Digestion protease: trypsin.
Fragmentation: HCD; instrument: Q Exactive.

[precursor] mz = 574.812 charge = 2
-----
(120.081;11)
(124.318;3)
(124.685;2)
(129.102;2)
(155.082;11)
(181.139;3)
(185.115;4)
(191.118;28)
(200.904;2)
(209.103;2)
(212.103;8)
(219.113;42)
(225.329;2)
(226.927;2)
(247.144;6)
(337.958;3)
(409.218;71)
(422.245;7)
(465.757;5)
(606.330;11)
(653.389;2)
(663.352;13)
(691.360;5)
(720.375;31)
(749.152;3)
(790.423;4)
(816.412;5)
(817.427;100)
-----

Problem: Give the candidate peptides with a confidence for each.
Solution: AFIPGGPSPGSR[+6.0201] (very high)

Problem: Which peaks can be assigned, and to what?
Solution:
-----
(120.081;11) immonium F
(124.318;3) ?
(124.685;2) ?
(129.102;2) ?
(155.082;11) int. PG
(181.139;3) y1
(185.115;4) ?
(191.118;28) a2
(200.904;2) ?
(209.103;2) ?
(212.103;8) int. PGG
(219.113;42) b2
(225.329;2) ?
(226.927;2) ?
(247.144;6) ?
(337.958;3) ?
(409.218;71) y9^2
(422.245;7) y4
(465.757;5) y10^2
(606.330;11) y6
(653.389;2) ?
(663.352;13) y7
(691.360;5) ?
(720.375;31) y8
(749.152;3) ?
(790.423;4) ?
(816.412;5) ?
(817.427;100) y9
-----

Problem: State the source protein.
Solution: Putative phospholipase B-like 2 (PLBD2, Q8NHP8), residues 385 to 396.